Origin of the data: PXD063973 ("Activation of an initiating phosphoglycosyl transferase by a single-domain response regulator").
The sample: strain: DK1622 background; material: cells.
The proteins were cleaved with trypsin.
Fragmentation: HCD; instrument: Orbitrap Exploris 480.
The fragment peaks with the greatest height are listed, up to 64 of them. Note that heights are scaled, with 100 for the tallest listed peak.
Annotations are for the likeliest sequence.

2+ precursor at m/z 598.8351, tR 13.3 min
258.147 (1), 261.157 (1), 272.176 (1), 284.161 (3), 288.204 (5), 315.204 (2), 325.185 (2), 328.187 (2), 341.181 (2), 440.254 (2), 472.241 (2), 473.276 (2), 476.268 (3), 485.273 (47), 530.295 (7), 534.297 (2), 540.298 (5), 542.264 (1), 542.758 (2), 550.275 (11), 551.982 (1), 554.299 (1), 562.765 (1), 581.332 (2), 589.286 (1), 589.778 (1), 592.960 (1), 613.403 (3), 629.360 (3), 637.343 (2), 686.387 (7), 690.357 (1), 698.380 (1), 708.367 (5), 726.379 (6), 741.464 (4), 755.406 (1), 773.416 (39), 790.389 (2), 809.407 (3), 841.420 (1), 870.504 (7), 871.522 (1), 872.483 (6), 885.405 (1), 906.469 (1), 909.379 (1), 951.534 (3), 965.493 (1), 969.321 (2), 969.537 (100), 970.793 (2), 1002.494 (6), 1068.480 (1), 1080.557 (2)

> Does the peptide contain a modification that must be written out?
No, nothing to report.

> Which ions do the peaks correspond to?
315.204 (y3 +APK) | 473.276 (y5 +GT) | 530.295 (y6 +G) | 629.360 (y7 +V) | 686.387 (y8 +G) | 773.416 (y9 +S) | 872.483 (y10 +V) | 969.537 (y11 +P) | 485.273 (y11++) | 325.185 (b3 +VQP) | 755.406 (y9-H2O) | 951.534 (y11-H2O) | 476.268 (y11-H2O++) | 1080.557 (y12-NH3) | 540.298 (y12-H2O++) | 284.161 (internal PVS) | 341.181 (internal PVSG) | 440.254 (internal PVSGV)

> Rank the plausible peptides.
VQPVSGVGGTAPK, 99%

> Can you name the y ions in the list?
y3, y5, y6, y7, y8, y9, y10 and y11.

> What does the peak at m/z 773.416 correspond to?
What appears at m/z 773.416 is y9, namely the last 9 residues (SGVGGTAPK), charge 1+.